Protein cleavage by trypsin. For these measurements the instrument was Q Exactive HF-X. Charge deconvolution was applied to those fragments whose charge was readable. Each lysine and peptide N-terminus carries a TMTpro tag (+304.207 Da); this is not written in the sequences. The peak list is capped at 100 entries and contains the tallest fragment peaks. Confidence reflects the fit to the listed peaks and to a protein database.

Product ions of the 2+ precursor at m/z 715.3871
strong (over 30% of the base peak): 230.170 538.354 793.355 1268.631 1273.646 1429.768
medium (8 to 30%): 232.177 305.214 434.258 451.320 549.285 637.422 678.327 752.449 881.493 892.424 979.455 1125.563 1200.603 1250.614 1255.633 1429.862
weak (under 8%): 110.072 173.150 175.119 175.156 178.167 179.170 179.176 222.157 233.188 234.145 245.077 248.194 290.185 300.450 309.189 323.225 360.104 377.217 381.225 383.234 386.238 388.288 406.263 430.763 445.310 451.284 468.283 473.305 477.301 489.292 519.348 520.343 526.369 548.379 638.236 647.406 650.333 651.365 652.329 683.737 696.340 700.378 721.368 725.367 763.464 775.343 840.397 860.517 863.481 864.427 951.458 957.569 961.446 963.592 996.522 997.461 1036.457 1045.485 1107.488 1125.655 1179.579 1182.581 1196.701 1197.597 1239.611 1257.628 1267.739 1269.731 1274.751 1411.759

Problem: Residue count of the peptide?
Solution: Residue count: 7.

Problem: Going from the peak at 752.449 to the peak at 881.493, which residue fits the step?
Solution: Peak-to-peak difference 129.044; matches glutamate (E), residue mass 129.043.

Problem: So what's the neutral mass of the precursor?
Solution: In daltons, 1428.760, from (m/z − 1.00728) × 2.

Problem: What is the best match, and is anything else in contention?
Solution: EDEDVSK (99%)

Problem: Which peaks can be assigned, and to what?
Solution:
  305.214 tag ion
  360.104 int. DED
  406.263 a1
  434.258 b1
  451.320 y1
  520.343 y2-H2O
  538.354 y2
  549.285 b2
  637.422 y3
  650.333 a3
  678.327 b3
  752.449 y4
  775.343 b4-H2O
  793.355 b4
  863.481 y5-H2O
  864.427 a5
  881.493 y5
  892.424 b5
  951.458 a6
  961.446 b6-H2O
  979.455 b6
  996.522 y6
  1429.768 prec